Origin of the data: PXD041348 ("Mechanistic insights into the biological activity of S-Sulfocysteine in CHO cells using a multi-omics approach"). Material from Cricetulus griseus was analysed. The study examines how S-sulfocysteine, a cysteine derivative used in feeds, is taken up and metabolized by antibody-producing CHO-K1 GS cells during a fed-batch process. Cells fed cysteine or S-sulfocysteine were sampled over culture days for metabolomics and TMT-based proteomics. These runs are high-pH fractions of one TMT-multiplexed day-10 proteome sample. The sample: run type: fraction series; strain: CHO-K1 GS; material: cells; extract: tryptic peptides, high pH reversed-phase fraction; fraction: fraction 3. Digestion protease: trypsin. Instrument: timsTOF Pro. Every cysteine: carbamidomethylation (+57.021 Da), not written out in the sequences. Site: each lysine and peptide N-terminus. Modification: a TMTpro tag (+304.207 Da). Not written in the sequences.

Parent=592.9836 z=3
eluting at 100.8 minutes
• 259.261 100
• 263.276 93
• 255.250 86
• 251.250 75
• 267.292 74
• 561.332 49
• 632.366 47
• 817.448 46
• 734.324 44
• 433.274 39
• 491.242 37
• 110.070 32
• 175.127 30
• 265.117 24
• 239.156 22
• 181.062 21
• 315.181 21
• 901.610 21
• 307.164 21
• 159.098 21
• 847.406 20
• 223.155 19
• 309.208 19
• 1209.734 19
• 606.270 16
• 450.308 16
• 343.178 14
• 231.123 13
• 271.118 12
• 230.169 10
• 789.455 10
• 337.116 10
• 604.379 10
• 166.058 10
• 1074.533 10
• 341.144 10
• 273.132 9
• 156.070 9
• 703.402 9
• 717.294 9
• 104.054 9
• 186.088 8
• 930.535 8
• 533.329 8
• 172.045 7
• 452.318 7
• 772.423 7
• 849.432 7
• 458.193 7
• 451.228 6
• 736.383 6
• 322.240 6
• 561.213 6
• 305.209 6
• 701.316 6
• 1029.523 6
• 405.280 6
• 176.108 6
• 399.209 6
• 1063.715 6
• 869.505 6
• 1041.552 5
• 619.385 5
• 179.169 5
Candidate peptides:
1) QQAANLLQDMGQR - 50%
2) QQAANLIQDMGQR - 50%
I/L variants: identical fragment masses.
Precursor neutral mass: 1775.929 Da
Fragment assignments (top candidate): 104.05 imm M, 343.18 y3-17, 405.28 a1, 433.27 b1, 491.24 y4, 533.33 a2, 561.33 b2, 604.38 a3, 606.27 y5, 632.37 b3, 703.40 b4, 717.29 y6-17, 734.32 y6, 789.46 a5, 817.45 b5, 847.41 y7, 930.54 b6, 1074.53 y9